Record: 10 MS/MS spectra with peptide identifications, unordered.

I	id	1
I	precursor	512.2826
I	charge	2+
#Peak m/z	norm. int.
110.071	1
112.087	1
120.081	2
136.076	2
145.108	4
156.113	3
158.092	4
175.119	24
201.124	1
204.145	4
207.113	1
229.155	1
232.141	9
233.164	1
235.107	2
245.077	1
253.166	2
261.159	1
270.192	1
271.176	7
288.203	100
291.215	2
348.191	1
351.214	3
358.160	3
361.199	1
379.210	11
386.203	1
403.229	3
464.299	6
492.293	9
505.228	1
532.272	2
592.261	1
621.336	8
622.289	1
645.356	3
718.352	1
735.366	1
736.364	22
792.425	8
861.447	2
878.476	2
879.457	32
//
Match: [iTRAQ4plex]-SFLEDIR
Confidence: near certain, 99%
PTMs: an iTRAQ 4-plex tag on the N-terminus | Mass error: -1.2 ppm | Share of listed intensity explained: 81% | Bonds covered: 6 of 6 | Protein: 6-phosphogluconate dehydrogenase, decarboxylating (Pgd, Q9DCD0) | Residues: 318-324 | Observed mass: 1022.551 Da
Fragment ions:
m/z 175.119: y(1)
m/z 288.203: y(2)
m/z 403.229: y(3)
m/z 532.272: y(4)
m/z 645.356: y(5)
m/z 792.425: y(6)
m/z 232.141: b(1)
m/z 379.210: b(2)
m/z 492.293: b(3)
m/z 621.336: b(4)
m/z 736.364: b(5)
m/z 158.092: y(1)-NH3
m/z 270.192: y(2)-H2O
m/z 271.176: y(2)-NH3
m/z 386.203: y(3)-NH3
m/z 361.199: b(2)-H2O
m/z 718.352: b(5)-H2O
m/z 204.145: a(1)
m/z 351.214: a(2)
m/z 464.299: a(3)
m/z 233.164: FL-CO internal
m/z 245.077: ED internal
m/z 261.159: FL internal
m/z 358.160: LED internal
m/z 505.228: FLED internal
m/z 112.087: Imm-R-NH3
m/z 120.081: Imm-F
m/z 145.108: intact tag

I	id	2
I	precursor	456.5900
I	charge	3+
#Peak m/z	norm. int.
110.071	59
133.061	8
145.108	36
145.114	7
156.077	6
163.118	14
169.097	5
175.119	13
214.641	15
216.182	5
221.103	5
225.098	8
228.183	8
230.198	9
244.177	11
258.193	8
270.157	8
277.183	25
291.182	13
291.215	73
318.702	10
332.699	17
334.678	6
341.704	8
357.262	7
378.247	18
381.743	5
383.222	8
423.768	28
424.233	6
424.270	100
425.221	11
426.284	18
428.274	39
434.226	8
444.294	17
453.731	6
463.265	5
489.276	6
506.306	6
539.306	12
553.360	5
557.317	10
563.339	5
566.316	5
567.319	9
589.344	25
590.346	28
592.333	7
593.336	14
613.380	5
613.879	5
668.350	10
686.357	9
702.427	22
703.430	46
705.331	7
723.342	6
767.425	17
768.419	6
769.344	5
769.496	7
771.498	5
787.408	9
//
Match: [iTRAQ4plex]-VLSHTEEHK[iTRAQ4plex]
Confidence: near certain, 99%
PTMs: an iTRAQ 4-plex tag on the N-terminus and an iTRAQ 4-plex tag on K9 | Mass error: +2.4 ppm | Share of listed intensity explained: 42% | Bonds covered: 8 of 8 | Protein: Very-long-chain (3R)-3-hydroxyacyl-CoA dehydratase 2 (Hacd2, Q9D3B1) | Residues: 243-251 | Observed mass: 1366.748 Da
Fragment ions:
m/z 291.215: y(1)
m/z 428.274: y(2)
m/z 214.641: y(2)^2+
m/z 557.317: y(3)
m/z 686.357: y(4)
m/z 787.408: y(5)
m/z 244.177: b(1)
m/z 357.262: b(2)
m/z 444.294: b(3)
m/z 291.182: b(4)^2+
m/z 341.704: b(5)^2+
m/z 539.306: y(3)-H2O
m/z 270.157: y(3)-H2O^2+
m/z 668.350: y(4)-H2O
m/z 334.678: y(4)-H2O^2+
m/z 453.731: y(6)-H2O^2+
m/z 426.284: b(3)-H2O
m/z 563.339: b(4)-H2O
m/z 332.699: b(5)-H2O^2+
m/z 216.182: a(1)
m/z 110.071: Imm-H
m/z 145.108: intact tag

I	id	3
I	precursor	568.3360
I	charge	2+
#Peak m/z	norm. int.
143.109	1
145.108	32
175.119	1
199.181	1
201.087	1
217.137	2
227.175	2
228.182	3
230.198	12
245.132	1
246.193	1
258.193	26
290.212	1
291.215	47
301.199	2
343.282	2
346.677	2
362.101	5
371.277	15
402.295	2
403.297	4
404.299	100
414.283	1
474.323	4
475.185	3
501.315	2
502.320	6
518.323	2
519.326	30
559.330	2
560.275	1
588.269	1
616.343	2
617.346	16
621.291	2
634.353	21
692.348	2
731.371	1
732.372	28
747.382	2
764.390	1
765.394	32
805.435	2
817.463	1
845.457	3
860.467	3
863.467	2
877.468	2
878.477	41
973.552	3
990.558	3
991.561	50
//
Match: [iTRAQ4plex]-LLMDDLK[iTRAQ4plex]
Confidence: near certain, 99%
PTMs: an iTRAQ 4-plex tag on the N-terminus and an iTRAQ 4-plex tag on K7 | Mass error: +1.1 ppm | Share of listed intensity explained: 82% | Bonds covered: 6 of 6 | Protein: Long-chain-fatty-acid--CoA ligase 1 (Acsl1, P41216) | Residues: 351-357 | Observed mass: 1134.657 Da
Fragment ions:
m/z 291.215: y(1)
m/z 404.299: y(2)
m/z 519.326: y(3)
m/z 634.353: y(4)
m/z 765.394: y(5)
m/z 878.477: y(6)
m/z 258.193: b(1)
m/z 371.277: b(2)
m/z 502.320: b(3)
m/z 617.346: b(4)
m/z 732.372: b(5)
m/z 845.457: b(6)
m/z 501.315: y(3)-H2O
m/z 616.343: y(4)-H2O
m/z 747.382: y(5)-H2O
m/z 860.467: y(6)-H2O
m/z 230.198: a(1)
m/z 343.282: a(2)
m/z 474.323: a(3)
m/z 817.463: a(6)
m/z 559.330: precursor-H2O^2+
m/z 217.137: LM-CO internal
m/z 245.132: LM internal
m/z 362.101: MDD internal
m/z 475.185: LMDD internal
m/z 145.108: intact tag

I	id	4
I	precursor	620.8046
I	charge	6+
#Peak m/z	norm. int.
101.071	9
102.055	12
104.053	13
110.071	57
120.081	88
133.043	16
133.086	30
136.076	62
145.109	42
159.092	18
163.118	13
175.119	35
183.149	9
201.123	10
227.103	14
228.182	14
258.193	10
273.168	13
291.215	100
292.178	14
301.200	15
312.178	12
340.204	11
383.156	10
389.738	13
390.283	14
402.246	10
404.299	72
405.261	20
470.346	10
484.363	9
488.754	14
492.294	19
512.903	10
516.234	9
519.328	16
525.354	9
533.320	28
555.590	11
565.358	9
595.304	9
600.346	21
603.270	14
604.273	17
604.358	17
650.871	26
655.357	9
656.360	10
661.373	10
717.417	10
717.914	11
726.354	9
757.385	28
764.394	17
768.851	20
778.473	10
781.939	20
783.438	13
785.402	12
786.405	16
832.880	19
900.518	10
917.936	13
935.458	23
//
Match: [iTRAQ4plex]-EGSSHNWQHITDQIGMFC[Carbamidomethyl]FTGLK[iTRAQ4plex]PEQVER
Confidence: very likely, 90%
PTMs: an iTRAQ 4-plex tag on the N-terminus, carbamidomethylation on C18 and an iTRAQ 4-plex tag on K23 | Mass error: -0.7 ppm | Share of listed intensity explained: 36% | Bonds covered: 8 of 28 | Protein: Aspartate aminotransferase, mitochondrial (Got2, P05202) | Residues: 365-393 | Observed mass: 3718.784 Da
Fragment ions:
m/z 175.119: y(1)
m/z 757.385: y(6)
m/z 600.346: y(9)^2+
m/z 650.871: y(10)^2+
m/z 604.273: b(9)^2+
m/z 768.851: b(12)^2+
m/z 512.903: b(12)^3+
m/z 832.880: b(13)^2+
m/z 555.590: b(13)^3+
m/z 917.936: b(15)^2+
m/z 101.071: Imm-Q
m/z 102.055: Imm-E
m/z 104.053: Imm-M
m/z 110.071: Imm-H
m/z 120.081: Imm-F
m/z 133.043: Imm-C(cam)
m/z 159.092: Imm-W
m/z 145.109: intact tag

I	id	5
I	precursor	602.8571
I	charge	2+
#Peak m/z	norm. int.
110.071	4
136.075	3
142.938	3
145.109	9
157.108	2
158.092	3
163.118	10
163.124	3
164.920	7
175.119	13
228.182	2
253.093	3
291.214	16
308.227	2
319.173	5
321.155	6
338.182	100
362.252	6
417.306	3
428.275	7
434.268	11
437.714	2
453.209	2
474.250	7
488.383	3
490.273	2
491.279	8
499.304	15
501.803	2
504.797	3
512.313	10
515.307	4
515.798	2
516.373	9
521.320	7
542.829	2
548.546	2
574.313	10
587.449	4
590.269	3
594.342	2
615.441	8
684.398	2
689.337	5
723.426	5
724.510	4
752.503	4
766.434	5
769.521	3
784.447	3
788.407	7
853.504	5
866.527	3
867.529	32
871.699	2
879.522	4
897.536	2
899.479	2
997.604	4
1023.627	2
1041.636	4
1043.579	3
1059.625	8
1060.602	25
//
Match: [iTRAQ4plex]-K[iTRAQ4plex]VVHDYR
Confidence: near certain, 99%
PTMs: an iTRAQ 4-plex tag on the N-terminus and an iTRAQ 4-plex tag on K1 | Mass error: +2.4 ppm | Share of listed intensity explained: 53% | Bonds covered: 6 of 6 | Protein: Sideroflexin-1 (Sfxn1, Q99JR1) | Residues: 49-55 | Observed mass: 1203.700 Da
Fragment ions:
m/z 175.119: y(1)
m/z 338.182: y(2)
m/z 453.209: y(3)
m/z 590.269: y(4)
m/z 689.337: y(5)
m/z 788.407: y(6)
m/z 417.306: b(1)
m/z 516.373: b(2)
m/z 615.441: b(3)
m/z 752.503: b(4)
m/z 867.529: b(5)
m/z 434.268: b(5)^2+
m/z 515.798: b(6)^2+
m/z 157.108: y(1)-H2O
m/z 158.092: y(1)-NH3
m/z 321.155: y(2)-NH3
m/z 488.383: a(2)
m/z 587.449: a(3)
m/z 724.510: a(4)
m/z 594.342: precursor-NH3^2+
m/z 253.093: HD internal
m/z 110.071: Imm-H
m/z 136.075: Imm-Y
m/z 145.109: intact tag

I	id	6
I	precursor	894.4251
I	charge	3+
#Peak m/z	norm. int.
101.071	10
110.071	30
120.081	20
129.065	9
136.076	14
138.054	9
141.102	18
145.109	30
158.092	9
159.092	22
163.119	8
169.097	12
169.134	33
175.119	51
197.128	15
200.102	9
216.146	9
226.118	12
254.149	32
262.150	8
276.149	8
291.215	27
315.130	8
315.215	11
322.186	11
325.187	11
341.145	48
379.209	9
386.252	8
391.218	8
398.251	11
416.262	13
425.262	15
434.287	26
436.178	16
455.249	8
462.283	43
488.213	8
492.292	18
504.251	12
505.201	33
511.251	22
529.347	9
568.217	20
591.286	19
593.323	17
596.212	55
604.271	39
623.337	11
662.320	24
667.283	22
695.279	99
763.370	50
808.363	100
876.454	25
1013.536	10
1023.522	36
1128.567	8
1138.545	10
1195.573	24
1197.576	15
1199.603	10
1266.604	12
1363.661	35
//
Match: [iTRAQ4plex]-MC[Carbamidomethyl]C[Carbamidomethyl]VLPVGAADPAGDFLTASNQSR
Confidence: near certain, 99%
PTMs: an iTRAQ 4-plex tag on the N-terminus, carbamidomethylation on C2 and carbamidomethylation on C3 | Mass error: +0.2 ppm | Share of listed intensity explained: 68% | Bonds covered: 17 of 23 | Protein: Cysteine protease ATG4A (Atg4a, Q8C9S8) | Residues: 185-208 | Observed mass: 2680.253 Da
Fragment ions:
m/z 175.119: y(1)
m/z 262.150: y(2)
m/z 504.251: y(4)
m/z 591.286: y(5)
m/z 662.320: y(6)
m/z 763.370: y(7)
m/z 876.454: y(8)
m/z 1023.522: y(9)
m/z 1138.545: y(10)
m/z 1195.573: y(11)
m/z 1266.604: y(12)
m/z 1363.661: y(13)
m/z 276.149: b(1)
m/z 436.178: b(2)
m/z 596.212: b(3)
m/z 695.279: b(4)
m/z 808.363: b(5)
m/z 158.092: y(1)-NH3
m/z 568.217: a(3)
m/z 667.283: a(4)
m/z 129.065: GA internal
m/z 141.102: PA-CO internal
m/z 169.097: PA internal
m/z 169.134: PV-CO internal
m/z 197.128: PV internal
m/z 200.102: GAA internal
m/z 226.118: PAG internal
m/z 254.149: PVG internal
m/z 315.130: GAAD internal
m/z 325.187: PVGA internal
m/z 341.145: DPAG internal
m/z 488.213: PAGDF internal
m/z 511.251: PVGAAD internal
m/z 101.071: Imm-Q
m/z 120.081: Imm-F
m/z 145.109: intact tag

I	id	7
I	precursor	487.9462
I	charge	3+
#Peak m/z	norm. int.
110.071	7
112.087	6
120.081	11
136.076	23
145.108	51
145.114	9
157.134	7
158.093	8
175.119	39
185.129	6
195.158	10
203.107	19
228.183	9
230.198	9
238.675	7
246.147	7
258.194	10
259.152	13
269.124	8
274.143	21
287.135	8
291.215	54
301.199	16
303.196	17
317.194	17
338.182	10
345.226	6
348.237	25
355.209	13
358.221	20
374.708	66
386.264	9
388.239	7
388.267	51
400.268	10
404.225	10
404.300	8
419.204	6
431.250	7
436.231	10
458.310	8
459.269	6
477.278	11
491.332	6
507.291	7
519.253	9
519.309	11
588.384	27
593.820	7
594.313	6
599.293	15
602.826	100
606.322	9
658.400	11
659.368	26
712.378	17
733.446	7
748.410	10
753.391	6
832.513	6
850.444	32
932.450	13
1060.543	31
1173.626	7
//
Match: [iTRAQ4plex]-IPTRPFEEGK[iTRAQ4plex]
Confidence: near certain, 99%
PTMs: an iTRAQ 4-plex tag on the N-terminus and an iTRAQ 4-plex tag on K10 | Mass error: -4.3 ppm | Share of listed intensity explained: 34% | Bonds covered: 7 of 9 | Protein: Golgi reassembly-stacking protein 2 (Gorasp2, Q99JX3) | Residues: 202-211 | Observed mass: 1460.817 Da
Fragment ions:
m/z 291.215: y(1)
m/z 348.237: y(2)
m/z 477.278: y(3)
m/z 606.322: y(4)
m/z 753.391: y(5)
m/z 850.444: y(6)
m/z 602.826: y(9)^2+
m/z 258.194: b(1)
m/z 459.269: y(3)-H2O
m/z 593.820: y(9)-H2O^2+
m/z 594.313: y(9)-NH3^2+
m/z 230.198: a(1)
m/z 355.209: PTR internal
m/z 112.087: Imm-R-NH3
m/z 120.081: Imm-F
m/z 145.108: intact tag

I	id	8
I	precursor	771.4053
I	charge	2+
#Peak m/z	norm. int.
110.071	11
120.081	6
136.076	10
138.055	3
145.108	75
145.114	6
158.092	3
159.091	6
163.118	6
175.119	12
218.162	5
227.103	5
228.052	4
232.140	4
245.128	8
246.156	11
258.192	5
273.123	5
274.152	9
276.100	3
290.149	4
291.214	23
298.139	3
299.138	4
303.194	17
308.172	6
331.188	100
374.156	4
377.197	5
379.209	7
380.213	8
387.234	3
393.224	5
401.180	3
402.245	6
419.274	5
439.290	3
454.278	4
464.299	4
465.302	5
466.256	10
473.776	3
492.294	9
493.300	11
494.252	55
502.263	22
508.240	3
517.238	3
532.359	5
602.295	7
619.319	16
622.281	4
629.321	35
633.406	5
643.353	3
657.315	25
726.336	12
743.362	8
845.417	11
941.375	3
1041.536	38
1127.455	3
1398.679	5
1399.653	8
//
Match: [iTRAQ4plex]-TMMNTWTLQK[iTRAQ4plex]
Confidence: very likely, 90%
PTMs: an iTRAQ 4-plex tag on the N-terminus and an iTRAQ 4-plex tag on K10 | Mass error: -1.6 ppm | Share of listed intensity explained: 21% | Bonds covered: 8 of 9 | Observed mass: 1540.796 Da
Fragment ions:
m/z 291.214: y(1)
m/z 419.274: y(2)
m/z 532.359: y(3)
m/z 633.406: y(4)
m/z 246.156: b(1)
m/z 377.197: b(2)
m/z 508.240: b(3)
m/z 622.281: b(4)
m/z 402.245: y(2)-NH3
m/z 218.162: a(1)
m/z 159.091: Imm-W
m/z 145.108: intact tag

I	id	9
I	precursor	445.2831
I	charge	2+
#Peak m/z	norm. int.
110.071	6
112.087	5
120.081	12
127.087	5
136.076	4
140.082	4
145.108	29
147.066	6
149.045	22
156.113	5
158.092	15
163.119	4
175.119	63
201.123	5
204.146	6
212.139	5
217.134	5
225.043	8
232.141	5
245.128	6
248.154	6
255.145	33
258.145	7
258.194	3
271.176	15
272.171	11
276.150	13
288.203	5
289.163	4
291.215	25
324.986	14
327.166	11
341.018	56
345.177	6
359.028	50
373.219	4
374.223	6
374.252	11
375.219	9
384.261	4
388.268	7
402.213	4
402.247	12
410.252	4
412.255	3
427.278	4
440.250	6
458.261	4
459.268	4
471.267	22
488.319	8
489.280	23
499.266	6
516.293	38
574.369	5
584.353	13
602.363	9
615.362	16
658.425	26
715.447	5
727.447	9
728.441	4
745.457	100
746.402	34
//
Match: [iTRAQ4plex]-SGLSLLR
Confidence: near certain, 98%
PTMs: an iTRAQ 4-plex tag on the N-terminus | Mass error: +0.2 ppm | Share of listed intensity explained: 33% | Bonds covered: 6 of 6 | Observed mass: 888.552 Da
Fragment ions:
m/z 175.119: y(1)
m/z 288.203: y(2)
m/z 488.319: y(4)
m/z 658.425: y(6)
m/z 232.141: b(1)
m/z 289.163: b(2)
m/z 402.247: b(3)
m/z 489.280: b(4)
m/z 602.363: b(5)
m/z 715.447: b(6)
m/z 158.092: y(1)-NH3
m/z 271.176: y(2)-NH3
m/z 384.261: y(3)-NH3
m/z 471.267: b(4)-H2O
m/z 584.353: b(5)-H2O
m/z 204.146: a(1)
m/z 374.252: a(3)
m/z 574.369: a(5)
m/z 258.145: GLS internal
m/z 112.087: Imm-R-NH3
m/z 145.108: intact tag

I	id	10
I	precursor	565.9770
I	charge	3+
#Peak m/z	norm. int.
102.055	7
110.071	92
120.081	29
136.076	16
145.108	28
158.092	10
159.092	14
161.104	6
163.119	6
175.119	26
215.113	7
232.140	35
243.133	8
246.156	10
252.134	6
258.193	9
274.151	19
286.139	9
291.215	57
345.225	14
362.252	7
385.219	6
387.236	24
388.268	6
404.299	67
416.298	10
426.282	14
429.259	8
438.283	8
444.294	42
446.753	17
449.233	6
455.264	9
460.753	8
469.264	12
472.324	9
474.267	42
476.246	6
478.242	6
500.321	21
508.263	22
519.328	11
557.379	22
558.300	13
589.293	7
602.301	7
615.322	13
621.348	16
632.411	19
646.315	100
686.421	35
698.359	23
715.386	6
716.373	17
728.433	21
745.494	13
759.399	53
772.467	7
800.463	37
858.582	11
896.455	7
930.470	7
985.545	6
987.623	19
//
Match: [iTRAQ4plex]-LSVIENHLGDLEGR
Confidence: near certain, 99%
PTMs: an iTRAQ 4-plex tag on the N-terminus | Mass error: +1.1 ppm | Share of listed intensity explained: 52% | Bonds covered: 12 of 13 | Protein: Cilia- and flagella-associated protein 91 (Cfap91, Q8BRC6) | Residues: 560-573 | Observed mass: 1694.909 Da
Fragment ions:
m/z 175.119: y(1)
m/z 232.140: y(2)
m/z 474.267: y(4)
m/z 589.293: y(5)
m/z 646.315: y(6)
m/z 759.399: y(7)
m/z 896.455: y(8)
m/z 258.193: b(1)
m/z 345.225: b(2)
m/z 444.294: b(3)
m/z 557.379: b(4)
m/z 686.421: b(5)
m/z 800.463: b(6)
m/z 469.264: b(7)^2+
m/z 158.092: y(1)-NH3
m/z 215.113: y(2)-NH3
m/z 426.282: b(3)-H2O
m/z 460.753: b(7)-NH3^2+
m/z 416.298: a(3)
m/z 772.467: a(6)
m/z 243.133: IE internal
m/z 286.139: LGD internal
m/z 102.055: Imm-E
m/z 110.071: Imm-H
m/z 145.108: intact tag

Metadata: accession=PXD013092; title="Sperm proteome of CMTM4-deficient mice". The sample material stems from Mus musculus. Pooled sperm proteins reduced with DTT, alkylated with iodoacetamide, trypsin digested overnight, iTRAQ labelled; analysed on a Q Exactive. The sample: material: sperm; itraq mix: Cmtm4 knockout and wild type. Enzyme used for proteolysis: trypsin. Analysis was carried out on Q Exactive.